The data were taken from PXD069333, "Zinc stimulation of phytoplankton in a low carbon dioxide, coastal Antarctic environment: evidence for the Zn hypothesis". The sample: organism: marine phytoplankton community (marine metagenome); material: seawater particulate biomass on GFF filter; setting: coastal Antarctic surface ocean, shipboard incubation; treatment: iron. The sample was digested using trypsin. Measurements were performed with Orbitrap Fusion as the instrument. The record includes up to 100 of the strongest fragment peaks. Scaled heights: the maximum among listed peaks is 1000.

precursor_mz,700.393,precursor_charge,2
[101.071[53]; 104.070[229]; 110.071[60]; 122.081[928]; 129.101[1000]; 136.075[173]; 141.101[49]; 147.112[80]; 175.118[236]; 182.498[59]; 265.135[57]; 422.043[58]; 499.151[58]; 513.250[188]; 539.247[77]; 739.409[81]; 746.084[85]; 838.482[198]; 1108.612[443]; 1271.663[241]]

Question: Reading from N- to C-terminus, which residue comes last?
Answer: That is arginine (R).

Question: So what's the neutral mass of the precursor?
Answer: Subtract 1.00728 from the m/z and multiply the result by 2: 1398.771 Da.

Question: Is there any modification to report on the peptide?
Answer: Modifications to report: none.

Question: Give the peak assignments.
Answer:
y1 175.118
y4 513.250
y6 739.409
y7 838.482
y11 1108.612
y12 1271.663
immonium H 110.071
immonium Y 136.075

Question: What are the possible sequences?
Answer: KYGGGVVLISHNR
Match confidence: confident, 99%
Other candidates: none

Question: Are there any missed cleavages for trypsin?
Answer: 1 missed: after K1.

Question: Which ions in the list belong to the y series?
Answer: y1, y4, y6, y7, y11 and y12.

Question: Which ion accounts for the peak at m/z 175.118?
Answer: Peak at m/z 175.118, assigned y1: the last residue (R), charge 1+.